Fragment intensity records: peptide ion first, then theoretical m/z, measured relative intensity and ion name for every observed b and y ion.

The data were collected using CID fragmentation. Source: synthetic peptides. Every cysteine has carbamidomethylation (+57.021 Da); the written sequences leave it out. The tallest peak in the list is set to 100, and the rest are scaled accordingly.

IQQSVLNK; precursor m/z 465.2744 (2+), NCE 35
147.113, 1 (y(1))
242.150, 31 (b(2))
261.156, 5 (y(2))
344.703, 1 (y(6)(2+))
370.208, 7 (b(3))
374.240, 9 (y(3))
408.732, 13 (y(7)(2+))
457.241, 32 (b(4))
473.308, 2 (y(4))
556.309, 4 (b(5))
560.340, 20 (y(5))
669.393, 3 (b(6))
688.399, 100 (y(6))
783.436, 2 (b(7))
816.457, 5 (y(7))

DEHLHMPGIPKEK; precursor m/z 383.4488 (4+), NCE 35
147.113, 9 (y(1))
205.467, 2 (y(5)(3+))
211.431, 7 (b(5)(3+))
245.077, 15 (b(2))
248.114, 1 (b(4)(2+))
251.155, 57 (y(4)(2+))
255.111, 3 (b(6)(3+))
256.825, 20 (y(7)(3+))
276.155, 9 (y(2))
287.462, 4 (b(7)(3+))
300.505, 27 (y(8)(3+))
307.697, 12 (y(5)(2+))
316.643, 54 (b(5)(2+))
336.208, 8 (y(6)(2+))
344.164, 35 (b(9)(3+))
346.192, 18 (y(9)(3+))
376.515, 4 (b(10)(3+))
384.734, 4 (y(7)(2+))
404.250, 5 (y(3))
419.213, 12 (b(11)(3+))
429.573, 80 (y(11)(3+))
430.690, 4 (b(7)(2+))
450.255, 60 (y(8)(2+))
459.200, 98 (b(8)(2+))
462.227, 28 (b(12)(3+))
472.587, 21 (y(12)(3+))
501.303, 100 (y(4))
515.742, 33 (b(9)(2+))
518.784, 28 (y(9)(2+))
564.269, 5 (b(10)(2+))
575.326, 1 (y(10)(2+))
614.387, 6 (y(5))
628.316, 1 (b(11)(2+))
632.279, 42 (b(5))
643.856, 2 (y(11)(2+))
671.409, 14 (y(6))
692.838, 1 (b(12)(2+))
763.319, 6 (b(6))
768.461, 7 (y(7))
899.502, 1 (y(8))
917.393, 1 (b(8))
1030.477, 1 (b(9))

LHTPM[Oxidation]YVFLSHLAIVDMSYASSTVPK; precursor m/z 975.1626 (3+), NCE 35
343.234, 3 (y(3))
345.195, 1 (y(7)(2+))
352.198, 8 (b(3))
429.713, 1 (b(7)(2+))
444.282, 3 (y(4))
449.251, 1 (b(4))
470.243, 1 (y(9)(2+))
503.247, 1 (b(8)(2+))
531.314, 9 (y(5))
593.276, 1 (y(11)(2+))
596.286, 1 (b(5))
603.305, 2 (b(10)(2+))
618.346, 14 (y(6))
642.811, 1 (y(12)(2+))
671.834, 7 (b(11)(2+))
689.383, 14 (y(7))
699.353, 1 (y(13)(2+))
728.376, 18 (b(12)(2+))
734.871, 1 (y(14)(2+))
759.349, 2 (b(6))
763.895, 26 (b(13)(2+))
820.437, 48 (b(14)(2+))
852.446, 23 (y(8))
858.418, 6 (b(7))
859.943, 7 (y(16)(2+))
869.971, 41 (b(15)(2+))
903.459, 7 (y(17)(2+))
927.485, 38 (b(16)(2+))
939.478, 41 (y(9))
993.005, 15 (b(17)(2+))
1005.486, 4 (b(8))
1033.535, 5 (y(19)(2+))
1070.519, 26 (y(10))
1118.052, 4 (b(19)(2+))
1118.570, 16 (b(9))
1153.571, 26 (b(20)(2+))
1164.601, 2 (y(21)(2+))
1185.546, 40 (y(11))
1197.087, 20 (b(21)(2+))
1205.602, 6 (b(10))
1238.119, 3 (y(22)(2+))
1240.603, 9 (b(22)(2+))
1284.614, 40 (y(12))
1286.645, 100 (y(23)(2+))
1291.127, 10 (b(23)(2+))
1337.169, 87 (y(24)(2+))
1340.661, 69 (b(24)(2+))
1342.661, 10 (b(11))
1389.188, 5 (b(25)(2+))
1397.698, 19 (y(13))
1405.698, 1 (y(25)(2+))
1455.745, 2 (b(12))
1468.735, 28 (y(14))
1526.782, 1 (b(13))
1581.819, 4 (y(15))
1639.866, 1 (b(14))
1718.878, 1 (y(16))
1738.935, 1 (b(15))
1805.910, 2 (y(17))
1918.994, 1 (y(18))

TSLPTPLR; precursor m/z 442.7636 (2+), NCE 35
175.119, 1 (y(1))
189.087, 5 (b(2))
243.655, 1 (y(4)(2+))
288.203, 1 (y(2))
292.182, 10 (y(5)(2+))
302.171, 14 (b(3))
348.724, 29 (y(6)(2+))
385.256, 5 (y(3))
392.240, 1 (y(7)(2+))
399.224, 2 (b(4))
486.303, 2 (y(4))
500.271, 2 (b(5))
583.356, 100 (y(5))
597.324, 1 (b(6))
696.440, 10 (y(6))
710.408, 1 (b(7))
783.472, 1 (y(7))

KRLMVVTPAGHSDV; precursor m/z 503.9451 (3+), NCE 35
229.106, 2 (y(4)(2+))
233.113, 4 (y(2))
265.168, 1 (b(4)(2+))
285.203, 4 (b(2))
293.135, 2 (y(6)(2+))
314.702, 9 (b(5)(2+))
320.145, 4 (y(3))
341.661, 73 (y(7)(2+))
364.236, 23 (b(6)(2+))
392.185, 39 (y(8)(2+))
398.287, 5 (b(3))
414.760, 59 (b(7)(2+))
441.719, 9 (y(9)(2+))
457.204, 8 (y(4))
463.286, 12 (b(8)(2+))
491.254, 24 (y(10)(2+))
498.805, 8 (b(9)(2+))
514.226, 4 (y(5))
527.315, 6 (b(10)(2+))
529.328, 4 (b(4))
585.263, 13 (y(6))
595.845, 20 (b(11)(2+))
613.316, 6 (y(12)(2+))
628.396, 31 (b(5))
639.361, 6 (b(12)(2+))
682.315, 100 (y(7))
691.366, 25 (y(13)(2+))
696.874, 47 (b(13)(2+))
727.465, 16 (b(6))
783.363, 24 (y(8))
828.512, 15 (b(7))
882.432, 3 (y(9))
1053.624, 1 (b(10))

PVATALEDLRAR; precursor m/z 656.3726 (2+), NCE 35
197.128, 6 (b(2))
246.156, 5 (y(2))
268.166, 10 (b(3))
369.213, 6 (b(4))
380.209, 1 (y(6)(2+))
402.257, 3 (y(3))
436.751, 1 (y(7)(2+))
440.250, 11 (b(5))
472.270, 4 (y(8)(2+))
515.341, 100 (y(4))
522.793, 8 (y(9)(2+))
533.798, 1 (b(10)(2+))
553.334, 10 (b(6))
558.312, 25 (y(10)(2+))
569.317, 2 (b(11)(2+))
607.846, 8 (y(11)(2+))
630.368, 19 (y(5))
682.377, 8 (b(7))
759.411, 8 (y(6))
797.404, 52 (b(8))
872.495, 10 (y(7))
910.488, 1 (b(9))
943.532, 5 (y(8))
1044.580, 4 (y(9))
1066.589, 7 (b(10))
1115.617, 5 (y(10))
1137.626, 14 (b(11))
1214.685, 1 (y(11))

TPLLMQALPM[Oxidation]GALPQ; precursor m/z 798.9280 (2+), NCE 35
244.129, 22 (y(2))
312.192, 1 (b(3))
357.213, 7 (y(3))
425.276, 1 (b(4))
428.250, 1 (y(4))
485.272, 1 (y(5))
556.316, 2 (b(5))
632.307, 1 (y(6))
684.375, 3 (b(6))
729.360, 50 (y(7))
755.412, 11 (b(7))
842.444, 6 (y(8))
868.496, 44 (b(8))
913.481, 2 (y(9))
965.549, 2 (b(9))
1041.540, 3 (y(10))
1112.584, 4 (b(10))
1169.606, 1 (b(11))
1172.580, 2 (y(11))
1240.643, 17 (b(12))
1285.664, 1 (y(12))
1353.727, 100 (b(13))
1450.780, 1 (b(14))

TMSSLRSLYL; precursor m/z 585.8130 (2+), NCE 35
233.095, 17 (b(2))
295.165, 57 (y(2))
320.127, 3 (b(3))
326.195, 1 (y(5)(2+))
382.192, 1 (b(7)(2+))
407.159, 1 (b(4))
408.249, 2 (y(3))
426.253, 1 (y(7)(2+))
438.734, 5 (b(8)(2+))
469.769, 7 (y(8)(2+))
495.281, 6 (y(4))
520.244, 100 (b(5))
520.266, 100 (b(9)(2+))
535.289, 3 (y(9)(2+))
651.382, 16 (y(5))
676.345, 16 (b(6))
763.377, 4 (b(7))
764.466, 7 (y(6))
851.499, 11 (y(7))
876.461, 100 (b(8))
938.531, 84 (y(8))
1039.524, 22 (b(9))
1069.571, 1 (y(9))

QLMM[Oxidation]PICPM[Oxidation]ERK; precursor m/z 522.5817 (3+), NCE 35
147.113, 1 (y(1))
152.111, 1 (y(2)(2+))
242.150, 7 (b(2))
290.150, 2 (y(4)(2+))
303.214, 30 (y(2))
338.676, 47 (y(5)(2+))
373.190, 34 (b(3))
418.691, 71 (y(6)(2+))
432.257, 15 (y(3))
475.233, 28 (y(7)(2+))
520.226, 1 (b(4))
523.760, 3 (y(8)(2+))
579.292, 3 (y(4))
597.277, 1 (y(9)(2+))
617.279, 4 (b(5))
662.798, 60 (y(10)(2+))
676.345, 100 (y(5))
710.316, 8 (b(11)(2+))
719.340, 7 (y(11)(2+))
730.363, 15 (b(6))
836.375, 36 (y(6))
890.393, 3 (b(7))
949.459, 2 (y(7))
987.446, 1 (b(8))
1046.512, 1 (y(8))
1193.548, 1 (y(9))

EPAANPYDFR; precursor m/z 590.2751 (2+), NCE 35
175.119, 1 (y(1))
227.103, 1 (b(2))
298.140, 1 (b(3))
322.187, 20 (y(2))
349.169, 1 (y(5)(2+))
369.177, 1 (b(4))
406.190, 3 (y(6)(2+))
437.214, 11 (y(3))
441.709, 1 (y(7)(2+))
477.227, 9 (y(8)(2+))
483.220, 2 (b(5))
525.754, 1 (y(9)(2+))
580.273, 1 (b(6))
600.278, 2 (y(4))
697.330, 100 (y(5))
743.336, 1 (b(7))
811.373, 29 (y(6))
858.363, 10 (b(8))
882.410, 2 (y(7))
953.448, 2 (y(8))
1005.431, 1 (b(9))
1050.500, 1 (y(9))

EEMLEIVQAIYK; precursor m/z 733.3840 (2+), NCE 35
259.092, 5 (b(2))
310.176, 32 (y(2))
361.216, 1 (y(6)(2+))
390.133, 9 (b(3))
423.260, 14 (y(3))
482.279, 1 (y(8)(2+))
494.297, 36 (y(4))
503.217, 8 (b(4))
538.821, 4 (y(9)(2+))
604.341, 11 (y(10)(2+))
622.356, 58 (y(5))
632.260, 19 (b(5))
721.424, 100 (y(6))
745.344, 13 (b(6))
834.508, 90 (y(7))
844.412, 23 (b(7))
963.551, 78 (y(8))
972.471, 15 (b(8))
1043.508, 12 (b(9))
1076.635, 23 (y(9))
1156.592, 33 (b(10))
1207.676, 16 (y(10))
1319.655, 9 (b(11))
1336.718, 1 (y(11))

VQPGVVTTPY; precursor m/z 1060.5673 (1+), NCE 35
325.187, 3 (b(3))
380.182, 1 (y(3))
382.208, 1 (b(4))
481.229, 4 (y(4))
481.277, 4 (b(5))
580.298, 14 (y(5))
580.345, 14 (b(6))
679.366, 1 (y(6))
681.393, 7 (b(7))
736.388, 2 (y(7))
782.441, 95 (b(8))
833.440, 100 (y(8))
879.493, 2 (b(9))
961.499, 1 (y(9))

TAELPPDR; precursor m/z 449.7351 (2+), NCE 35
173.092, 12 (b(2))
175.119, 1 (y(1))
242.629, 10 (y(4)(2+))
290.146, 1 (y(2))
299.171, 1 (y(5)(2+))
302.135, 19 (b(3))
363.693, 9 (y(6)(2+))
387.199, 11 (y(3))
399.211, 1 (y(7)(2+))
415.219, 57 (b(4))
484.251, 100 (y(4))
512.271, 1 (b(5))
597.336, 19 (y(5))
609.324, 1 (b(6))
724.351, 1 (b(7))
726.378, 26 (y(6))
797.415, 1 (y(7))

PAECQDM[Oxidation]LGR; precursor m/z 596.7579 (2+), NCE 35
169.097, 4 (b(2))
175.119, 3 (y(1))
232.140, 38 (y(2))
298.140, 36 (b(3))
304.147, 1 (y(5)(2+))
345.224, 35 (y(3))
368.176, 2 (y(6)(2+))
448.192, 15 (y(7)(2+))
458.170, 22 (b(4))
492.260, 82 (y(4))
512.713, 13 (y(8)(2+))
548.232, 18 (y(9)(2+))
586.229, 16 (b(5))
607.287, 46 (y(5))
701.256, 70 (b(6))
735.345, 49 (y(6))
848.291, 9 (b(7))
895.376, 99 (y(7))
961.375, 23 (b(8))
1018.397, 5 (b(9))
1024.419, 100 (y(8))
1095.456, 39 (y(9))